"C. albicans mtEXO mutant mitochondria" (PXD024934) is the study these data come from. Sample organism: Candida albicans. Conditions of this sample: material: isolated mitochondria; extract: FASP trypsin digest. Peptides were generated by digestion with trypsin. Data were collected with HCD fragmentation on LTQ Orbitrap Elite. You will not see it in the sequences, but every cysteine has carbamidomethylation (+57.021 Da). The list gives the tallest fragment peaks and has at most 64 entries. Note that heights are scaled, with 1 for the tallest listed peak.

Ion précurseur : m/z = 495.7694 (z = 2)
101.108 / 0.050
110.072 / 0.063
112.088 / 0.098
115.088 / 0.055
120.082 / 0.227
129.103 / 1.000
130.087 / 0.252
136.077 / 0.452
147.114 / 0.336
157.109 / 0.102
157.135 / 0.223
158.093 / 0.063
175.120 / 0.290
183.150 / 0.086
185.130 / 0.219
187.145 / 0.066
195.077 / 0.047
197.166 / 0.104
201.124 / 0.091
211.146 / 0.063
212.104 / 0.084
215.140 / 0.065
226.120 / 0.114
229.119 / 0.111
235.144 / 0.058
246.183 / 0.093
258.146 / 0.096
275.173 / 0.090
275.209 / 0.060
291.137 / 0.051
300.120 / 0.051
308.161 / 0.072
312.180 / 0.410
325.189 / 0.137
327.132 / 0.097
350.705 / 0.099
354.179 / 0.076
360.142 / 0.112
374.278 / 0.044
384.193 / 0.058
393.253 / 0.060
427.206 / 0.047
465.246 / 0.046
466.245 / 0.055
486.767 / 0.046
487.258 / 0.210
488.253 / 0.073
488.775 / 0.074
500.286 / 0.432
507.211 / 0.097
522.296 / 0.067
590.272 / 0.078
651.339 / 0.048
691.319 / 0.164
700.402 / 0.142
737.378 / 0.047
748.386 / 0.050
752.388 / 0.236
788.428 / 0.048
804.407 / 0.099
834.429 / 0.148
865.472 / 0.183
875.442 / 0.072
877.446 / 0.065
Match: IDYVPQQK [0.80] / another sequence or form [0.20]
Ions assigned:
101.11  imm(K)
129.10  y1-H2O
130.09  y1-NH3
136.08  imm(Y)
147.11  y1
201.12  a2
229.12  b2
258.15  y2-NH3
275.17  y2
354.18  int PQQ
486.77  prec-H2O^2
487.26  prec-NH3^2
500.29  y4
877.45  y7
Probably co-isolated: NPIYPSDPNDVKK (3+, m/z 496.26): b2 212.10, y2 275.21, b3 325.19, y3 374.28, b4 488.25, y6 700.40